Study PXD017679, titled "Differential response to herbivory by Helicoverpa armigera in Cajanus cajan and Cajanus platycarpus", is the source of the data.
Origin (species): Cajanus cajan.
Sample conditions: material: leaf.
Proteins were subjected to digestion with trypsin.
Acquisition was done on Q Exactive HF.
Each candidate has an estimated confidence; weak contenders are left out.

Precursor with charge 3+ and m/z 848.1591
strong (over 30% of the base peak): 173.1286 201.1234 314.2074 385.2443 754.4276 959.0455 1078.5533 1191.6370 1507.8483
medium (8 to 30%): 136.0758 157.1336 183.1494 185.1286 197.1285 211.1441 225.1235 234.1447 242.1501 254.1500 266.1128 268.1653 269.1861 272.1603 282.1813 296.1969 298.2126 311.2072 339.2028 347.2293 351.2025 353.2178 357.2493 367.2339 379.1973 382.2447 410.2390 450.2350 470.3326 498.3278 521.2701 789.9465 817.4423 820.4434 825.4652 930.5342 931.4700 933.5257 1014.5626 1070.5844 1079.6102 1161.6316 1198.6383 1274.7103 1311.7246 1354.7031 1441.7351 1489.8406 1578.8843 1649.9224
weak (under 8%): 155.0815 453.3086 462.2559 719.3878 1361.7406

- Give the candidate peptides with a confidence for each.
    SLLALQGPLAAPVLQHLTKEDLSK: near certain

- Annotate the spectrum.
  - 155.08: internal GP
- 157.13: internal LA-28
- 173.13: a2
- 183.15: internal PL-28
- 185.13: internal LA
- 197.13: internal PV
- 201.12: b2
- 211.14: internal PL
- 234.14: y2
- 242.15: internal LQ
- 268.17: internal GPL
- 282.18: internal PLA
- 296.20: b3-18
- 298.21: internal LLA
- 314.21: b3
- 339.20: internal GPLA
- 347.23: y3
- 353.22: internal PLAA
- 357.25: a4
- 367.23: b4-18
- 385.24: b4
- 462.26: y4
- 470.33: a5
- 498.33: b5
- 719.39: y6
- 754.43: y13(2+)
- 789.95: y14(2+)
- 820.44: y7
- 825.47: y15(2+)
- 930.53: y17(2+)
- 933.53: y8
- 959.05: y18(2+)
- 1014.56: y19-17(2+)
- 1070.58: y9
- 1079.61: y20(2+)
- 1198.64: y10
- 1311.72: y11
- 1489.84: y13-18
- 1507.85: y13
- 1578.88: y14
- 1649.92: y15

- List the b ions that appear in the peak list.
  b2, b3, b4 and b5.

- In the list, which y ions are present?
  y2, y3, y4, y6, y7, y8, y9, y10, y11, y13, y14, y15, y17, y18 and y20.